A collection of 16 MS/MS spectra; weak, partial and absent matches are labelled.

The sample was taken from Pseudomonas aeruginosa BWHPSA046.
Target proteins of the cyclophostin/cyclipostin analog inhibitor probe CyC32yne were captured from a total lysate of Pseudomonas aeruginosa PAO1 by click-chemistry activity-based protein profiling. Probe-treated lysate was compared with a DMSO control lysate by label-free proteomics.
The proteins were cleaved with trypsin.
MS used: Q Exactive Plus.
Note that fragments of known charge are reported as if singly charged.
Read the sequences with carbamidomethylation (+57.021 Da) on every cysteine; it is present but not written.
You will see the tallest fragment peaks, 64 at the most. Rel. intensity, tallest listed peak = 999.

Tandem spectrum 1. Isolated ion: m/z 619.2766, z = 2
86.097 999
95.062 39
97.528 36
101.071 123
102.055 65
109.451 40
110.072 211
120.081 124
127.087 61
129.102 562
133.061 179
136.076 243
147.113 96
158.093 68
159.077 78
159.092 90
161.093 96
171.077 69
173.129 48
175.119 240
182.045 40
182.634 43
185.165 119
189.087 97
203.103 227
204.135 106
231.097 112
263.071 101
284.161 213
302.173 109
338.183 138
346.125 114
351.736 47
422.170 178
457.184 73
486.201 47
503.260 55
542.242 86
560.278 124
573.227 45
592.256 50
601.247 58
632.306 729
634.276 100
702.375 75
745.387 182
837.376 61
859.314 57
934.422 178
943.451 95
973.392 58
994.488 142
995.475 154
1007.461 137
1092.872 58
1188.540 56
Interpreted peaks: Imm-L/I (86.097), y5 (632.306), y1-H2O (129.102), a2 (203.103), y6 (745.387), y3 (422.170), y8 (1007.461), b3 (346.125), b2 (231.097), y1 (147.113), y8-CH4SO (943.451), b5-CH4SO (542.242), Imm-E (102.055), PICD internal (486.201)
Suggested sequence: TEDM[Oxidation]LPICDK
Chance of being right: 99%

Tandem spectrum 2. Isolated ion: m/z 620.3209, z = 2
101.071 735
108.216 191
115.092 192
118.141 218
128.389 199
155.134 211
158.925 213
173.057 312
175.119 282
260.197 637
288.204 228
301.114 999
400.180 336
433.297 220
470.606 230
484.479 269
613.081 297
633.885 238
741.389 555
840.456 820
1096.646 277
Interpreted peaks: b3 (301.114), y8 (840.456), Imm-Q (101.071), y2 (260.197), y7 (741.389), b4 (400.180), b2 (173.057)
Suggested sequence: DGQVVATHGDIK
Chance of being right: 90%

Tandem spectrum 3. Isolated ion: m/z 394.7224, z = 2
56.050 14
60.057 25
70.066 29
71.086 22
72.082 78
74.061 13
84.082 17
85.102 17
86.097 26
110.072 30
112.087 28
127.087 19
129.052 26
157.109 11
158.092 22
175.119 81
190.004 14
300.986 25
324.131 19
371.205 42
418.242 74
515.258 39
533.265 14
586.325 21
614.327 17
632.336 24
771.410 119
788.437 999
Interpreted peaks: prec (788.437), y1 (175.119), Imm-V (72.082), y4 (418.242), b3 (371.205), b5 (515.258), Imm-R-NH3 (112.087), y6 (632.336), y1-NH3 (158.092), b6 (614.327), y5 (533.265), y1-H2O (157.109)
Suggested sequence: RVDSGVR
Chance of being right: 99%

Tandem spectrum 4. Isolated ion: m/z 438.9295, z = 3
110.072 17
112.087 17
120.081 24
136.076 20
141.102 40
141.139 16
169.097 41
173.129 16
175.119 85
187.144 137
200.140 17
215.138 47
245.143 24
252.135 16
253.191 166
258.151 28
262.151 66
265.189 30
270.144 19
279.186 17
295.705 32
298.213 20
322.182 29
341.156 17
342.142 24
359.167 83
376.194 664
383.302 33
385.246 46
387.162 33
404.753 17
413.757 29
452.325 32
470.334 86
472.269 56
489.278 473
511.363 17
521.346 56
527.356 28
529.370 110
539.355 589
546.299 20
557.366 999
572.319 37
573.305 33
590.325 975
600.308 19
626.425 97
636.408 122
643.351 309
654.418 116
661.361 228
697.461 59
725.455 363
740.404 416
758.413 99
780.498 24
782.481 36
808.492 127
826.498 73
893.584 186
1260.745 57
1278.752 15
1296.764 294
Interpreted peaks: y4 (489.278), b9-H2O (808.492), b9 (826.498), y4(2+) (245.143), y5 (546.299), Imm-R-NH3 (112.087)
Suggested sequence: TATLVLAVGEGRK
Chance of being right: 60%

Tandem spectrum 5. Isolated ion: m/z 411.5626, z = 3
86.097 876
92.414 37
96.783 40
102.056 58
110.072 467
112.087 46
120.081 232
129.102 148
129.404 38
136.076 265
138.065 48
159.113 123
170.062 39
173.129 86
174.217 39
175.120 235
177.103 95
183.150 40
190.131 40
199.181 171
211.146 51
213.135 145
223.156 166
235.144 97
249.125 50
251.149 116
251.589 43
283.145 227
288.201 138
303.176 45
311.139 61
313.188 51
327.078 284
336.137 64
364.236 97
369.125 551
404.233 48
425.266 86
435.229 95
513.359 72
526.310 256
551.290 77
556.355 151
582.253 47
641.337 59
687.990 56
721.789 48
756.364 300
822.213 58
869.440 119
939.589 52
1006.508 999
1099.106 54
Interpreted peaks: y8 (1006.508), Imm-L/I (86.097), Imm-H (110.072), y6 (756.364), y4 (526.310), y1 (175.120), a2 (199.181), LH-CO internal (223.156), y3(2+) (213.135), y2 (288.201), y7 (869.440), LH internal (251.149), b3 (364.236), y7(2+) (435.229), y3 (425.266), y9-H2O(2+) (551.290), y5 (641.337), Imm-R-NH3 (112.087)
Suggested sequence: ILHIDDTHIR
Chance of being right: 99%

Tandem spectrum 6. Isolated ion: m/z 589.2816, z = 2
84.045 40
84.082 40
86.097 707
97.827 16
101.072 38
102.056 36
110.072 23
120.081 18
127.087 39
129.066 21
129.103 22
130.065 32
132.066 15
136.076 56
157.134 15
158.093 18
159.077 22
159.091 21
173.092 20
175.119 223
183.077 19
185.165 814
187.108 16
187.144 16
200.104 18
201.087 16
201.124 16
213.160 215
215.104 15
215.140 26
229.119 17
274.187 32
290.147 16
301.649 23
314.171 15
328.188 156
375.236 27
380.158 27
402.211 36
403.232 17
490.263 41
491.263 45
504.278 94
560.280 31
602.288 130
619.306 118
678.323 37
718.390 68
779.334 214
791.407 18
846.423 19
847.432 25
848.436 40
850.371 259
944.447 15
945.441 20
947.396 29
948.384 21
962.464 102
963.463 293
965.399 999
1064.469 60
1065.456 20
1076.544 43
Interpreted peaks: y8 (965.399), a2 (185.165), Imm-L/I (86.097), y7 (850.371), y1 (175.119), b2 (213.160), y6 (779.334), b3 (328.188), y5 (619.306), y4 (504.278), y9 (1064.469), y8-H2O (947.396), TI internal (215.140), y1-NH3 (158.093), y3 (403.232), ID internal (229.119), TI-CO internal (187.144), VD-CO internal (187.108), y2 (290.147), ID-CO internal (201.124), VD internal (215.104)
Suggested sequence: LVDACDTIDR
Chance of being right: 99%

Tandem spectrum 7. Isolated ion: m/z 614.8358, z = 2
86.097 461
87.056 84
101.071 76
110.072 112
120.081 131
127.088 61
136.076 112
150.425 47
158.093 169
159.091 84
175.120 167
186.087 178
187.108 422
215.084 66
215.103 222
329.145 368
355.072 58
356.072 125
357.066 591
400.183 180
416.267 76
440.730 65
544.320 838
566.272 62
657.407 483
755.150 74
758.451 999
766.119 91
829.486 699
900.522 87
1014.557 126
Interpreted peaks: y8 (758.451), y6 (544.320), y9 (829.486), y7 (657.407), Imm-L/I (86.097), a2 (187.108), b3 (329.145), b2 (215.103), b4 (400.183), NA internal (186.087), y1-NH3 (158.093), y1 (175.120), y11 (1014.557), y10 (900.522), Imm-N (87.056), y4 (416.267)
Suggested sequence: DVNAATLGAAAVR
Chance of being right: 99%

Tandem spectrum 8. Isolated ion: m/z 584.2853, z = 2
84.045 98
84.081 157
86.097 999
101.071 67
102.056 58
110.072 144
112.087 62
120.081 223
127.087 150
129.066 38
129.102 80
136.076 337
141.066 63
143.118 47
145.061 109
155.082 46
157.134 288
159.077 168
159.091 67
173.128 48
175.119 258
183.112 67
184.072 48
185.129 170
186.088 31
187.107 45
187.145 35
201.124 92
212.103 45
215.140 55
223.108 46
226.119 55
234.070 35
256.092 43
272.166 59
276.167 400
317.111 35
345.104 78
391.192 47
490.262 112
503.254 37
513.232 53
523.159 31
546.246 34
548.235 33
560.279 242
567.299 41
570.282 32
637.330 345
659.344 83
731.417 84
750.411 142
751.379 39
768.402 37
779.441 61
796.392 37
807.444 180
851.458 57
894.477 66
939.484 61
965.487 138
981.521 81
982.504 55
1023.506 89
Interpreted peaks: Imm-L/I (86.097), y2 (276.167), y5 (637.330), y1 (175.119), Imm-F (120.081), y6 (750.411), y4 (490.262), b2 (145.061), y9 (1023.506), Imm-R-NH3 (112.087), y7 (851.458), TL internal (215.140), b6-H2O (513.232), b3-H2O (184.072), y3 (391.192), y9-H2O(2+) (503.254), TL-CO internal (187.145), b4 (317.111)
Suggested sequence: GSGDTLFVDTR
Chance of being right: 99%

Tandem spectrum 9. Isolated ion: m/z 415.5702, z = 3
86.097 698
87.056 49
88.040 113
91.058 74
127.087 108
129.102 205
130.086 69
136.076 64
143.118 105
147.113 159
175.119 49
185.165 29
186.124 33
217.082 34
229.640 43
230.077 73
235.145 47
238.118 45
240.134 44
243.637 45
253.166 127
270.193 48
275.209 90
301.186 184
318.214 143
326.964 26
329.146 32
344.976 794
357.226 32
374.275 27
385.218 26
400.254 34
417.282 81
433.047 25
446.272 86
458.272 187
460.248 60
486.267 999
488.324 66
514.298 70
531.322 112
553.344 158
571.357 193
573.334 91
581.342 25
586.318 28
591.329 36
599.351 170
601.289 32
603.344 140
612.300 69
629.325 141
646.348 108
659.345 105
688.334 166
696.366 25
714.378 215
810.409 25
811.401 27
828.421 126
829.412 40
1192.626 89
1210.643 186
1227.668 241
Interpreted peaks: b5 (486.267), Imm-L/I (86.097), a6 (571.357), a5 (458.272), b6 (599.351), y6-NH3 (629.325), Imm-D (88.040), y6 (646.348), y4 (460.248), Imm-N (87.056), y1 (175.119), b5(2+) (243.637), b2 (186.124), b6-H2O (581.342)
Suggested sequence: KGNVSLVSLDGR
Chance of being right: 90%

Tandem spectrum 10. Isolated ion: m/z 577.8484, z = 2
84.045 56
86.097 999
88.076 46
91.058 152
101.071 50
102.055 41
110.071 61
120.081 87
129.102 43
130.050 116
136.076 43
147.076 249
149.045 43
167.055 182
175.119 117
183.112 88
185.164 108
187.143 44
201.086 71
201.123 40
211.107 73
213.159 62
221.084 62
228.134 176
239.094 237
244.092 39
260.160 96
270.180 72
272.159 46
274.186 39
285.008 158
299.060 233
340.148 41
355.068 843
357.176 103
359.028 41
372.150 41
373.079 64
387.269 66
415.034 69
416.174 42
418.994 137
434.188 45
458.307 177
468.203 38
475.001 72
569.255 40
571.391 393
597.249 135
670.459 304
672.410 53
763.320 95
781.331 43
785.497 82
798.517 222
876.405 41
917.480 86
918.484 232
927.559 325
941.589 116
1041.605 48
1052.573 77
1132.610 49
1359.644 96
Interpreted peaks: Imm-L/I (86.097), y5 (571.391), y8 (927.559), y6 (670.459), y7 (798.517), y4 (458.307), b2 (228.134), y1 (175.119), b3 (357.176), b2-NH3 (211.107), y3 (387.269), Imm-E-H2O (84.045), Imm-Q (101.071), y9 (1041.605), NEQ internal (372.150), Imm-E (102.055), b3-NH3 (340.148), y2 (274.186), b4-NH3 (468.203)
Suggested sequence: LNEQVLALVR
Chance of being right: 99%

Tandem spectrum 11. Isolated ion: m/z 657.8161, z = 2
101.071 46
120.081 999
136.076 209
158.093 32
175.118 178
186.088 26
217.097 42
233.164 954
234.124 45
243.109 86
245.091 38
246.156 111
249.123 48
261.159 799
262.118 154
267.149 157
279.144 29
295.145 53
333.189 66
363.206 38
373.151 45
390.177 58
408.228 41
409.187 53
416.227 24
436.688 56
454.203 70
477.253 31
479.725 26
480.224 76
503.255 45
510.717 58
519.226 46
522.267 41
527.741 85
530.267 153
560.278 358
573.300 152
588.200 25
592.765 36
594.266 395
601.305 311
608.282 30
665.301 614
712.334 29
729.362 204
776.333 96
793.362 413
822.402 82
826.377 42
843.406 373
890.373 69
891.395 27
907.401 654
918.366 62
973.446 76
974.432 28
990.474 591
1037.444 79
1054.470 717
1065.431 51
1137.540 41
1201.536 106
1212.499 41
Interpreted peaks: Imm-F (120.081), a2 (233.164), b2 (261.159), y9 (1054.470), y8 (907.401), y6 (665.301), y9-CH4SO (990.474), y7 (793.362), y5 (594.266), y8-CH4SO (843.406), y6-CH4SO (601.305), y7-CH4SO (729.362), y1 (175.118), FF-CO internal (267.149), FN internal (262.118), y5-CH4SO (530.267), y2 (246.156), y10 (1201.536), y7-NH3 (776.333), NQ internal (243.109), y9(2+) (527.741), y9-NH3 (1037.444), y4 (480.224), y8(2+) (454.203), y8-NH3 (890.373), y3 (333.189), FNQ internal (390.177), FFN internal (409.187), FF internal (295.145), Imm-Q (101.071), y9-NH3(2+) (519.226), FN-CO internal (234.124), y10-CH4SO (1137.540), b4 (522.267), b3 (408.228), y10-NH3(2+) (592.765), y1-NH3 (158.093), AN internal (186.088), y4-CH4SO (416.227)
Suggested sequence: IFFNQANM[Oxidation]SAR
Chance of being right: 99%

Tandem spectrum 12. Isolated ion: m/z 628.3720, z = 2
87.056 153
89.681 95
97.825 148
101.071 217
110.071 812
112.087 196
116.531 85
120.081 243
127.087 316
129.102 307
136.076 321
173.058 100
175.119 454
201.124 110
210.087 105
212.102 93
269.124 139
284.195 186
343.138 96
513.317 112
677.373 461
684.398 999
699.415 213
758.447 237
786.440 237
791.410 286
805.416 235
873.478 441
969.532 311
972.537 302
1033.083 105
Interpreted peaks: y1 (175.119), y9 (873.478), y10 (972.537), y8 (786.440), y7 (699.415), Imm-R-NH3 (112.087), b3 (284.195)
Suggested sequence: IGIVSSPSGAVIR
Chance of being right: 90%

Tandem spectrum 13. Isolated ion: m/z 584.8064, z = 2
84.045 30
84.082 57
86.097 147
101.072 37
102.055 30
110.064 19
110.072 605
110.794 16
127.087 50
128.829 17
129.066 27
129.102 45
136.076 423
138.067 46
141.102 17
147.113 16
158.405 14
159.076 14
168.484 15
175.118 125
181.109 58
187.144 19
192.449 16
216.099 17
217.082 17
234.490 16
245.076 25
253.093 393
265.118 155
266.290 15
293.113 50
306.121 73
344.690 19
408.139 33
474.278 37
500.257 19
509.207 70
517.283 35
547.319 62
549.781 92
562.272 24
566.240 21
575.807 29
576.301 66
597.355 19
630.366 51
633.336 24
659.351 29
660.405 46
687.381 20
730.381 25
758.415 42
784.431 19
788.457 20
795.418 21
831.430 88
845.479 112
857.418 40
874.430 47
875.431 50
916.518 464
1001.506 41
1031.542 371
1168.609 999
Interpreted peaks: prec (1168.609), Imm-H (110.072), y9 (916.518), b2 (253.093), y10 (1031.542), Imm-L/I (86.097), y1 (175.118), y8 (845.479), b3-H2O (306.121), b5 (509.207), prec-NH3(2+) (576.301), y5 (547.319), y6 (660.405), Imm-Q (101.072), Imm-Q-NH3 (84.045), prec-H2O(2+) (575.807), AG internal (129.066), y7 (788.457), AS internal (159.076)
Suggested sequence: HDAGQIASTLR
Chance of being right: 99%

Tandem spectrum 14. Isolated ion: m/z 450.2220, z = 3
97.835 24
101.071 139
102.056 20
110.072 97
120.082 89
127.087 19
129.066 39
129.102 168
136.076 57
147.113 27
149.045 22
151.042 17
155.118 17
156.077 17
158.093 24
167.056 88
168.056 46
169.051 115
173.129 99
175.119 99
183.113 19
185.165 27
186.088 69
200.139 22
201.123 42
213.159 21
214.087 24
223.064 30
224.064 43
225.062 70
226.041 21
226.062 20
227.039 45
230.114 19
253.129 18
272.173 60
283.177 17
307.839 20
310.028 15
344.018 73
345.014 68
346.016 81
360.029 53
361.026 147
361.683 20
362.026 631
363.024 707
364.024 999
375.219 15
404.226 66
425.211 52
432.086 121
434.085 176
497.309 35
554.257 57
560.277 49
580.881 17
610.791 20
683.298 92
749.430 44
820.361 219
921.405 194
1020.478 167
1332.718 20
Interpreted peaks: y6 (820.361), y7 (921.405), y8 (1020.478), a2 (101.071), y1 (175.119), Imm-H (110.072), y5 (683.298), Imm-Y (136.076), y4 (554.257), y3 (425.211), y9(2+) (560.277), b2 (129.066), y1-NH3 (158.093), Imm-E (102.056), y10(2+) (610.791), b3 (230.114)
Suggested sequence: GATVVTHEESYR
Chance of being right: 99%

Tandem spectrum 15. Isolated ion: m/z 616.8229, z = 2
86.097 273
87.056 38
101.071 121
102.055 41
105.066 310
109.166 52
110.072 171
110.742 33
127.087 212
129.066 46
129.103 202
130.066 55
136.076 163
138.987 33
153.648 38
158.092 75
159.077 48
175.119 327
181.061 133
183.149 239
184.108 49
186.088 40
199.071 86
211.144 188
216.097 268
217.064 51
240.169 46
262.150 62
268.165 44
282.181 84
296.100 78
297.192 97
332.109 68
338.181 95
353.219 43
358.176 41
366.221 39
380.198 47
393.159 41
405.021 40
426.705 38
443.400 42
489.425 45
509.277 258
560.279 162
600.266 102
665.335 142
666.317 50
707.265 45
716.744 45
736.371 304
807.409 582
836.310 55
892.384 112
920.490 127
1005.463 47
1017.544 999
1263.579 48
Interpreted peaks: y9 (1017.544), y7 (807.409), y1 (175.119), y6 (736.371), Imm-L/I (86.097), b2 (216.097), y9(2+) (509.277), PL-CO internal (183.149), PL internal (211.144), Imm-Y (136.076), y5 (665.335), y8 (920.490), Imm-Q (101.071), b2-NH3 (199.071), PLA internal (282.181), y1-NH3 (158.092), PLAA internal (353.219)
Suggested sequence: SQPLAAYQAQR
Chance of being right: 99%

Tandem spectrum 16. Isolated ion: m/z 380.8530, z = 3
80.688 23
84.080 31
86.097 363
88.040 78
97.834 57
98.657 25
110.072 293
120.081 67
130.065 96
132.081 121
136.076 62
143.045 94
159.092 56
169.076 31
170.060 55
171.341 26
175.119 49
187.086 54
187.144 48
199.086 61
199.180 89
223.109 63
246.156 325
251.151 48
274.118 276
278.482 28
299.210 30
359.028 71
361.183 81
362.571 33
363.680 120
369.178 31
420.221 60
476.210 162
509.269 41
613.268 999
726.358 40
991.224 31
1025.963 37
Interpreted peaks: y5 (613.268), Imm-L/I (86.097), y2 (246.156), Imm-H (110.072), a2 (274.118), y4 (476.210), y6(2+) (363.680), y3 (361.183), a1 (88.040), y7(2+) (420.221), Imm-W (159.092), y1 (175.119), LH internal (251.151), y6 (726.358)
Suggested sequence: DWLLHDDAR
Chance of being right: 98%